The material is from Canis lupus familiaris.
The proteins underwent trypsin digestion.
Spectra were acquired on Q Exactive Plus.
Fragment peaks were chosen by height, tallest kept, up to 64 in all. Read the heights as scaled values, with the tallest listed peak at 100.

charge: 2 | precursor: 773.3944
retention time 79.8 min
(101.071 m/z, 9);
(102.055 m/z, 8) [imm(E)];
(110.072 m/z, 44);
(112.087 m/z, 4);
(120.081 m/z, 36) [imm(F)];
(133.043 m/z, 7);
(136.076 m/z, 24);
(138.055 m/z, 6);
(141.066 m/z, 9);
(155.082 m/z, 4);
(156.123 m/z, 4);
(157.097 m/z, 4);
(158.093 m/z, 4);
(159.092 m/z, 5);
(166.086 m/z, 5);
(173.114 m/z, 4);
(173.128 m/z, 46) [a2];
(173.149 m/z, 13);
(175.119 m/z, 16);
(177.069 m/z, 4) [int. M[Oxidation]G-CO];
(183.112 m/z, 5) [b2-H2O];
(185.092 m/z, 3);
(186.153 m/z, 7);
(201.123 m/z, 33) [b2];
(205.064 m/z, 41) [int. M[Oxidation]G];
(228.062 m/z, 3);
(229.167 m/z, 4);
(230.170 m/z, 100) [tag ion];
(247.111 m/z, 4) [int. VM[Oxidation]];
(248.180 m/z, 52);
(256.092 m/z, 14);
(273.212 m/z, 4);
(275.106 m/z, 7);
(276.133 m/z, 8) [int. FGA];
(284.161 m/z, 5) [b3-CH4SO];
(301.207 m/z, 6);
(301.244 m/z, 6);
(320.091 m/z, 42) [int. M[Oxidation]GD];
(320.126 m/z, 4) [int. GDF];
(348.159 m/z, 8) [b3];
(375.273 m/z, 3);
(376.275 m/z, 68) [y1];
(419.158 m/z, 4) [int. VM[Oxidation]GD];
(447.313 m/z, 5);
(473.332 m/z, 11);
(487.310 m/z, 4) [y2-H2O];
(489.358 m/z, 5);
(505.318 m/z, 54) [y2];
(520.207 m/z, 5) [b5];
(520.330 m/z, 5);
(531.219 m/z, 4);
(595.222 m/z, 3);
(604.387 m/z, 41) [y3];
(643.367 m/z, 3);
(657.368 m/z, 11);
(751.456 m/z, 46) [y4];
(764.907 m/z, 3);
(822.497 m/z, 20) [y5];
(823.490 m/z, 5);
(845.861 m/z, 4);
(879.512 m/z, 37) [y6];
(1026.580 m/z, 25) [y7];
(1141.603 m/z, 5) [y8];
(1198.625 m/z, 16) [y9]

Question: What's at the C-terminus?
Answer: The residue is lysine (K).

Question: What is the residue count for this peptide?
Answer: It has 12 residues.

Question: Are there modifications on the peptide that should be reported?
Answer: Modified: yes (oxidation on M3 and a TMT 6/10/11-plex tag on K12).

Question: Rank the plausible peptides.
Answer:
  TVM[Oxidation]GDFGAFVEK[TMT6plex] (0.99)